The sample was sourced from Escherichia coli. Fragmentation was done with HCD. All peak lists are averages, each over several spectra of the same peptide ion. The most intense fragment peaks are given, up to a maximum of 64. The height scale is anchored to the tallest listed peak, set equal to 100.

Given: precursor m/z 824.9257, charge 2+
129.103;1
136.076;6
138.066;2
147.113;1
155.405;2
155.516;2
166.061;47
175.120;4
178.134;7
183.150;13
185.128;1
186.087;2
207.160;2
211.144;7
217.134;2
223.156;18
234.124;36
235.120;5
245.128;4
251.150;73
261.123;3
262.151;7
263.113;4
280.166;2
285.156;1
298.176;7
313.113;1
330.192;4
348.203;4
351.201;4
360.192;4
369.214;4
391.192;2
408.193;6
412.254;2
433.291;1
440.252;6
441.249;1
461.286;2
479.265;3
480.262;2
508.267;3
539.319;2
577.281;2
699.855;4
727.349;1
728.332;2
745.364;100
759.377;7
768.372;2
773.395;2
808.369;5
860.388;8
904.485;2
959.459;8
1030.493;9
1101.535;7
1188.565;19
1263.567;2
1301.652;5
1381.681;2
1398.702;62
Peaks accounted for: 175.120 [y1 +R], 262.151 [y2 +S], 391.192 [y3 +E], 577.281 [y4 +W], 745.364 [y6 +PA], 860.388 [y7 +D], 959.459 [y8 +V], 1030.493 [y9 +A], 1101.535 [y10 +A], 1188.565 [y11 +S], 1301.652 [y12 +L], 1398.702 [y13 +P], 699.855 [y13++], 251.150 [b2 +IH], 348.203 [b3 +P], 461.286 [b4 +L], 904.485 [b9], 245.128 [y2-NH3], 727.349 [y6-H2O], 728.332 [y6-NH3], 1381.681 [y13-NH3], 759.377 [y14-H2O++], 330.192 [b3-H2O], 223.156 [a2], 433.291 [a4], 183.150 [internal-PL-CO], 211.144 [internal-PL], 235.120 [internal-HP], 280.166 [internal-PLS-H2O], 298.176 [internal-PLS], 369.214 [internal-PLSA], 440.252 [internal-PLSAA], 539.319 [internal-PLSAAV], 441.249 [internal-PLSAA isotope]
Top candidate: IHPLSAAVDPAWESR (confidence 0.99)
Theoretical neutral mass: 1647.8369 Da; Intensity explained: 72%; Backbone bonds with an ion: 12 of 14; Taxon: Escherichia coli